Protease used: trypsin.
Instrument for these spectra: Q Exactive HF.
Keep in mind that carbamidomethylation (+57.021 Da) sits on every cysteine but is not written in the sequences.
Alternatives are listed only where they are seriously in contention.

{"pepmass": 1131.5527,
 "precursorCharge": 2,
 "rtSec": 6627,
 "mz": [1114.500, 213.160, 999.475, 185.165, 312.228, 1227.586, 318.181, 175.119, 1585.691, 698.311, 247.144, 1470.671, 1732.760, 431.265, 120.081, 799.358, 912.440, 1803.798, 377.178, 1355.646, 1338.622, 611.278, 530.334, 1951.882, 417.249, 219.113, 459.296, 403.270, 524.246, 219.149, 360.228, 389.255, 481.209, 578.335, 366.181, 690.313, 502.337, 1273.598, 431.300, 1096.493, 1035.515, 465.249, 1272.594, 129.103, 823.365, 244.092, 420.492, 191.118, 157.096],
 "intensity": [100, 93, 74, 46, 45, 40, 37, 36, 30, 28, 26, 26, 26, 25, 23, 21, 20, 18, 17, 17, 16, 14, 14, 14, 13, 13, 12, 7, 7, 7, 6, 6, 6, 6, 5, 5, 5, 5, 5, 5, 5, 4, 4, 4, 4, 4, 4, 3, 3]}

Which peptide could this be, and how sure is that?
VIVFAFDDQIN(+0.98)SLTSSFSDR
Est. probability: 0.99
Other candidates: none

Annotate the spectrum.
175.119 (y1+) | 377.178 (y3+) | 524.246 (y4+) | 611.278 (y5+) | 698.311 (y6+) | 799.358 (y7+) | 912.440 (y8+) | 999.475 (y9+) | 1114.500 (y10+) | 1227.586 (y11+) | 1355.646 (y12+) | 1470.671 (y13+) | 1585.691 (y14+) | 1732.760 (y15+) | 1803.798 (y16+) | 213.160 (b2+) | 312.228 (b3+) | 459.296 (b4+) | 530.334 (b5+) | 1035.515 (b9+) | 1096.493 (y10-H2O+) | 1338.622 (y12-NH3+) | 185.165 (a2+) | 431.300 (a4+) | 502.337 (a5+) | 191.118 (internal FA-CO) | 219.113 (internal FA) | 219.149 (internal VF-CO) | 244.092 (internal DQ) | 247.144 (internal VF) | 318.181 (internal VFA) | 360.228 (internal IVF) | 366.181 (internal FAF) | 431.265 (internal IVFA) | 465.249 (internal VFAF) | 481.209 (internal FAFD) | 120.081 (immonium F)

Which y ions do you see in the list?
y1, y3, y4, y5, y6, y7, y8, y9, y10, y11, y12, y13, y14, y15 and y16.

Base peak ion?
m/z 1114.500: y10+, the last 10 residues (NSLTSSFSDR), charge 1+.

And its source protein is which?
Matrilin-3 (MATN3, A0A2B4SV97), residues 71 to 90.

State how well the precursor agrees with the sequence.
The deviation from the calculated m/z of 1131.5499 is +2.5 ppm.